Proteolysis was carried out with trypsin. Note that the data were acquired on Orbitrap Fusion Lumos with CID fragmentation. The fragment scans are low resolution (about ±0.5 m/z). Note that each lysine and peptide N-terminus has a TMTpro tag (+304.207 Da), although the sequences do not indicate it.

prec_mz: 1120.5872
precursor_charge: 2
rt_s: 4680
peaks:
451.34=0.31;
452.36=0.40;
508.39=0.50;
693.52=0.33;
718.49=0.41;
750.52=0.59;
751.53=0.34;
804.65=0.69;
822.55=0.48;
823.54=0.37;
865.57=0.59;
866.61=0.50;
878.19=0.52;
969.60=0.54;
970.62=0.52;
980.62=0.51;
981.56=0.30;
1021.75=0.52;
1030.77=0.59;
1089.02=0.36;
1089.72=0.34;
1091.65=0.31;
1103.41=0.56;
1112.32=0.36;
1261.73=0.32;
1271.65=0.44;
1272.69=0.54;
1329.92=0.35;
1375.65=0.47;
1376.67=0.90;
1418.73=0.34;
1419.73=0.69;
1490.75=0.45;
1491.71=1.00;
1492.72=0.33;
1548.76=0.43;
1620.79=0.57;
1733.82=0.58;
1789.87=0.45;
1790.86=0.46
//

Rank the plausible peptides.
FLQEFYQDDELGK, probability 99%

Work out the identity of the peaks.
[(451.34, "y1"), (452.36, "b1"), (508.39, "y2"), (693.52, "b3"), (750.52, "y4"), (751.53, "y4+i"), (822.55, "b4"), (865.57, "y5"), (969.60, "b5"), (980.62, "y6"), (981.56, "y6+i"), (1271.65, "y8"), (1375.65, "b8"), (1418.73, "y9"), (1490.75, "b9"), (1789.87, "b12"), (1790.86, "b12+i")]

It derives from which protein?
DNA replication licensing factor MCM7 (MCM7, P33993), residues 16 to 28.